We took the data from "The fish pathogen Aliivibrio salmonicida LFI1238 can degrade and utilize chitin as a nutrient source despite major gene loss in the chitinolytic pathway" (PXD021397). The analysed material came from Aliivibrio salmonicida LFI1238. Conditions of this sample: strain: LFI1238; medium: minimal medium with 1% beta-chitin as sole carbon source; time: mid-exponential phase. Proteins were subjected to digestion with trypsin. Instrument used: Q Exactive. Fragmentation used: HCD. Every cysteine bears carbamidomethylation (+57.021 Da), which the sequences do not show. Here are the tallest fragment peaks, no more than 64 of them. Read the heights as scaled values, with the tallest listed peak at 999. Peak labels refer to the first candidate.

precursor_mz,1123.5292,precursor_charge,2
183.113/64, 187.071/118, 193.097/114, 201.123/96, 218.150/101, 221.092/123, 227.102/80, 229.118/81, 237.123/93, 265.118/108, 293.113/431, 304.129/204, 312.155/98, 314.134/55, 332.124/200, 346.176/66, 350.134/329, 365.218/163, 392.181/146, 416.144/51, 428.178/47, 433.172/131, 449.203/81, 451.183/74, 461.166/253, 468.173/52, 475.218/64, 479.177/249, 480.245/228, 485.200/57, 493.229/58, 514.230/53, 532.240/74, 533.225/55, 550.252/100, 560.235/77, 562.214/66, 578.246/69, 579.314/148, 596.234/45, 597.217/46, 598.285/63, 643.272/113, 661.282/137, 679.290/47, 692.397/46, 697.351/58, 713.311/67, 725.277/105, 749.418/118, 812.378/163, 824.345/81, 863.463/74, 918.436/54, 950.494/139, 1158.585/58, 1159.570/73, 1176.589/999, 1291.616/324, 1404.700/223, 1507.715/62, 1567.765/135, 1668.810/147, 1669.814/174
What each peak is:
* 218.150 = y2
* 365.218 = y3
* 480.245 = y4
* 579.314 = y5
* 692.397 = y6
* 749.418 = y7
* 863.463 = y8
* 950.494 = y9
* 1176.589 = y11
* 1291.616 = y12
* 1404.700 = y13
* 1567.765 = y14
* 1668.810 = y15
* 187.071 = b2
* 350.134 = b3
* 479.177 = b4
* 578.246 = b5
* 679.290 = b6
* 201.123 = y2-NH3
* 1158.585 = y11-H2O
* 1159.570 = y11-NH3
* 332.124 = b3-H2O
* 461.166 = b4-H2O
* 560.235 = b5-H2O
* 661.282 = b6-H2O
* 824.345 = b7-H2O
* 451.183 = a4
* 550.252 = a5
* 193.097 = internal GY-CO
* 221.092 = internal GY
* 227.102 = internal PE
* 229.118 = internal EV
* 237.123 = internal TY-CO
* 265.118 = internal TY
* 293.113 = internal YE
* 314.134 = internal PES
* 392.181 = internal YEV
* 428.178 = internal PESN
* 449.203 = internal GYEV
* 485.200 = internal PESNG
* 493.229 = internal YEVT
* 598.285 = internal PESNGL
* 1669.814 = y15 isotope
Assignment: EGYEVTYLDPESNGLVDFAK (99%)
PTMs: none; Mass error: +0.5 ppm; Explained intensity: 79%; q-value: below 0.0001; Protein match: Cysteine desulfurase IscS (iscS, B6EGX5); Position in protein: 119-138; Species: Aliivibrio salmonicida; Residues whose order the peaks leave open: E1-G2, P10-E11, A19-K20